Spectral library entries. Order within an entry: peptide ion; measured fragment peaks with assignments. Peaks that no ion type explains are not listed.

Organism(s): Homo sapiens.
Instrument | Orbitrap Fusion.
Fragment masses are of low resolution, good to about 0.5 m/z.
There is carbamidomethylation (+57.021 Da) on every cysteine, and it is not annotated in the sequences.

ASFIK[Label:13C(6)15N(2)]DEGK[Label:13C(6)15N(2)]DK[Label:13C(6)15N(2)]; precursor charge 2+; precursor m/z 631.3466
BEGIN PEAKS
137.11: 1.000 (y1-H2O)
120.13: 0.982 (imm. F)
843.39: 0.870 (y7)
288.10: 0.750 (b3-H2O)
707.30: 0.526 (y6)
270.09: 0.326 (y2)
306.13: 0.320 (b3)
592.33: 0.318 (y5)
155.05: 0.313 (y1)
956.43: 0.310 (y8)
574.27: 0.293 (y5-H2O)
552.41: 0.292 (y9++)
844.41: 0.258 (y7 isotope)
825.38: 0.221 (y7-H2O)
622.11: 0.190 (p-H2O++)
689.27: 0.185 (y6-H2O)
463.27: 0.180 (y4)
478.94: 0.163 (y8++)
957.45: 0.150 (y8 isotope)
596.33: 0.144 (y10++)
252.12: 0.144 (y2-H2O)
708.30: 0.139 (y6 isotope)
422.34: 0.137 (y7++)
1103.54: 0.136 (y9)
131.06: 0.128 (a2)
159.02: 0.124 (b2)
670.31: 0.117 (b6)
554.40: 0.116 (b10++)
391.22: 0.092 (a4)
419.23: 0.087 (b4)
1104.55: 0.082 (y9 isotope)
799.33: 0.079 (b7)
413.16: 0.071 (y7-H2O++)
1107.48: 0.064 (b10)
406.26: 0.061 (y3)
593.38: 0.060 (y5 isotope)
END PEAKS
Reliability: 0.99